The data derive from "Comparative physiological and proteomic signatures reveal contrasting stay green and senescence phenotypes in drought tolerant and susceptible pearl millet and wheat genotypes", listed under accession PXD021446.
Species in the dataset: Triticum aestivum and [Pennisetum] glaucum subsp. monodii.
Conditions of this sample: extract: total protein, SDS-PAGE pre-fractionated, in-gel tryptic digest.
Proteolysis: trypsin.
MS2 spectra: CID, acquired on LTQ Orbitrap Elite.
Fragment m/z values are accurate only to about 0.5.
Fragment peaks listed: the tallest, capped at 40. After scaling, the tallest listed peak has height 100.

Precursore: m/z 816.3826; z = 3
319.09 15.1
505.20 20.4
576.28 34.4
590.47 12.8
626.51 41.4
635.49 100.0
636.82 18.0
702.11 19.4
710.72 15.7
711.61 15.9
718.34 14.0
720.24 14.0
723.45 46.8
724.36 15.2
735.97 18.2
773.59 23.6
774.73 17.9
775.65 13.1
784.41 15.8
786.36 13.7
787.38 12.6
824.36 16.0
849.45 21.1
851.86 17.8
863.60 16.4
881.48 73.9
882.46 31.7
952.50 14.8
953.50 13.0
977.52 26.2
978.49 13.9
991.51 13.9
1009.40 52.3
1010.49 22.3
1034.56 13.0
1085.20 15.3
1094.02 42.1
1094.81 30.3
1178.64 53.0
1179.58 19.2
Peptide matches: {"LFDMDKVQGGSPYGAGTFAADGSR": 0.99}
Chemical formula: C106H159N29O36S
Calculated mass: 2446.1223 Da
Error: +1.5 ppm
Intensity explained: 67%
Cleavages seen: 11 of 23
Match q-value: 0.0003
Order not fixed by the main ion series: L1-Q8, G10-S11, P12-Y13, A20-D21, G22-R24
Assignments: 635.49: y13++, 881.48: y9, 1178.64: b11, 1009.40: y11, 723.45: y7, 626.51: y13-H2O++, 576.28: y6, 882.46: y9 13C, 977.52: b8, 1010.49: y11 13C, 849.45: b7 or y18++, 505.20: y5, 1179.58: b11 13C, 735.97: y16++, 824.36: y8, 724.36: y7 13C, 319.09: y3, 952.50: y10, 720.24: b13++, 991.51: y11-H2O, 978.49: b8 13C, 1034.56: b9